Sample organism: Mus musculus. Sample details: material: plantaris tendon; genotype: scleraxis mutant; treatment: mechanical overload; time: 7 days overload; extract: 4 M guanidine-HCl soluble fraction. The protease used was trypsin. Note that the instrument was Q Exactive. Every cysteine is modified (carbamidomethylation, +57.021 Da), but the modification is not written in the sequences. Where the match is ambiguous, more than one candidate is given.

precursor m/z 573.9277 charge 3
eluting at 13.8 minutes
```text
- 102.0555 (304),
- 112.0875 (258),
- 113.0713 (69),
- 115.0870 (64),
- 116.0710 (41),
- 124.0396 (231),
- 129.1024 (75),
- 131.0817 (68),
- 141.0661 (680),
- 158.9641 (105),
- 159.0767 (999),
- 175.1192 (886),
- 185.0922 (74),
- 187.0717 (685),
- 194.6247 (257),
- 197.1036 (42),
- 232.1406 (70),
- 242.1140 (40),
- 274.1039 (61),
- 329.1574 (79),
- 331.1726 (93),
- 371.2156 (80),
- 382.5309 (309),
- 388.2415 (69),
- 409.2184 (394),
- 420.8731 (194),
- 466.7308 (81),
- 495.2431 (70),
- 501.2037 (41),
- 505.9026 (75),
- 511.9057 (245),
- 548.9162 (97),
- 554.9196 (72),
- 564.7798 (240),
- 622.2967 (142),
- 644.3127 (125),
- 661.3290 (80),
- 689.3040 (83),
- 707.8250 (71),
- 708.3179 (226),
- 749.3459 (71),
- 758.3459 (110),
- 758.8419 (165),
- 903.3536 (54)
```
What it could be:
  GETGDDGRDGVGSEGRR | very likely
Backbone bonds with an ion: 7 of 16 | Precursor neutral mass: 1718.761 Da | Order not shown by the fragments: T3-R8, G10-V11, G12-E14, G15-R16
Fragment annotation: 175.1192 (y1) | 388.2415 (y3) | 194.6247 (y3 2+) | 331.1726 (y6 2+) | 409.2184 (y8 2+) | 466.7308 (y9 2+) | 511.9057 (y15 3+) | 554.9196 (y16 3+) | 187.0717 (b2) | 903.3536 (b9) | 371.2156 (y3-NH3) | 644.3127 (y6-NH3) | 564.7798 (y11-NH3 2+) | 622.2967 (y12-NH3 2+) | 707.8250 (y14-H2O 2+) | 708.3179 (y14-NH3 2+) | 758.3459 (y15-H2O 2+) | 758.8419 (y15-NH3 2+) | 159.0767 (a2) | 274.1039 (int. TGD) | 329.1574 (int. DGR) | 102.0555 (Imm-E) | 112.0875 (Imm-R-NH3)